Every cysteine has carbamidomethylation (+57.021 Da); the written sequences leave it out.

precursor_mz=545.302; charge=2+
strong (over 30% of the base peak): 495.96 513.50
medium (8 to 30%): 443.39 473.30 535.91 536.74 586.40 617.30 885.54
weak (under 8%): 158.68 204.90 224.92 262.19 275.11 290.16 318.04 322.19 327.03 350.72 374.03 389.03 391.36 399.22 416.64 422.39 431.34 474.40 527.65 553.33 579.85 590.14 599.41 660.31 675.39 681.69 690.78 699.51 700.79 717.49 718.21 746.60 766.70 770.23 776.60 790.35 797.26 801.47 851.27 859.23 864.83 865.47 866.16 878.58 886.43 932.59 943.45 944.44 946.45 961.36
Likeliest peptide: GM(ox)GELLPTKK (near certain, 99%)
PTMs: oxidation on M2; Elemental formula: C47H84N12O15S; Share of listed intensity explained: 25%; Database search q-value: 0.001; Protein's organism: Homo sapiens; Observed mass: 1088.589 Da; Stretches of unproven order: G1-M2, G3-E4, P7-T8
Fragment ions:
473.30	y4
885.54	y8
586.40	y5
617.30	b6
443.39	y8++
599.41	b6-H2O
886.43	y8 13C
474.40	y4 13C
699.51	y6
943.45	b9
275.11	y2
944.44	b9 13C

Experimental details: Taxon: Homo sapiens. The sample: strain: MCF-7; material: cells; extract: immunoprecipitate, in-gel trypsin digest. The digest was prepared with trypsin. The fragment scans are low resolution (about ±0.5 m/z).